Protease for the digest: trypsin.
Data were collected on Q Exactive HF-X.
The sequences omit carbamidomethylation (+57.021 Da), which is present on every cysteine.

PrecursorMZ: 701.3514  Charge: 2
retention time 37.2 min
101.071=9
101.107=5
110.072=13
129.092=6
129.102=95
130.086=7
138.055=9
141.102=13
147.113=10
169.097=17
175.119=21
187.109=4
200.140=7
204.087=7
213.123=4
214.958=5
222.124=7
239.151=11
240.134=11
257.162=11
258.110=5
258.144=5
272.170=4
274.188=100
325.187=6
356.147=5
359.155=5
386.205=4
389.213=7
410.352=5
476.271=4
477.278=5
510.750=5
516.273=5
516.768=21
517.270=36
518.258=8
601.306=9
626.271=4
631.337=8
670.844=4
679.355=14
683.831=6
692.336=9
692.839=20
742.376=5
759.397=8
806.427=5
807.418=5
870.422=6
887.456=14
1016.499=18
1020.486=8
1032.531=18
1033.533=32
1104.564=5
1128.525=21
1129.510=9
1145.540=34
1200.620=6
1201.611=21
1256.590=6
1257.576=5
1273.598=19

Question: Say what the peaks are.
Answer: 175.119: y1 | 274.188: y2 | 389.213: y3 | 518.258: y4 | 631.337: y5 | 759.397: y6 | 887.456: y7 | 1016.499: y8 | 1145.540: y9 | 1273.598: y10 | 257.162: b2 | 386.205: b3 | 1128.525: b9 | 742.376: y6-NH3 | 870.422: y7-NH3 | 1256.590: y10-NH3 | 239.151: b2-H2O | 240.134: b2-NH3 | 626.271: b5-NH3 | 101.107: a1 | 692.336: precursor-H2O^2+ | 692.839: precursor-NH3^2+ | 258.110: internal QE | 101.071: immonium Q

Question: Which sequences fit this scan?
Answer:
1. KQEEQQLEDVR (almost certain, 99%)

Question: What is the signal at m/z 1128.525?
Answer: m/z 1128.525, ion b9, the first 9 residues (KQEEQQLED), charge 1+.

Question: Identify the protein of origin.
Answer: Coiled-coil domain-containing protein 40 (DPMN_023679, A0A9D4RA50, Dreissena polymorpha), residues 268 to 278.

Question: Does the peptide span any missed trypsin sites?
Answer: 1, namely after K1.

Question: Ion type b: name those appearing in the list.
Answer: b2, b3 and b9.